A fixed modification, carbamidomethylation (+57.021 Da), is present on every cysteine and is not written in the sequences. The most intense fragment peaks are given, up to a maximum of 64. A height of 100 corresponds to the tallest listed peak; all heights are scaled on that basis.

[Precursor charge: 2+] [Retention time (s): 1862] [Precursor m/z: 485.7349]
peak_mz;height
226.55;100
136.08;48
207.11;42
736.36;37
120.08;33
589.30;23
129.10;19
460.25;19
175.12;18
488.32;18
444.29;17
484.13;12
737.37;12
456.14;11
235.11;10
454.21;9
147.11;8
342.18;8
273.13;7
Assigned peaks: y1 = 175.12 | y4 = 460.25 | y5 = 589.30 | y6 = 736.36 | b2 = 235.11 | y3-NH3 = 342.18 | a2 = 207.11 | F immonium = 120.08 | Y immonium = 136.08
Call: AYFETPSR
P(correct): 99%
PTMs: none; Error: -0.4 ppm; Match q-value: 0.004; Source protein: Eukaryotic peptide chain release factor GTP-binding subunit (FOMPIDRAFT_1035273, S8EHD3); Residues: 222-229

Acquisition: The sample was sourced from Fomitopsis pinicola. Enzyme: trypsin. Recorded on Orbitrap Exploris 480.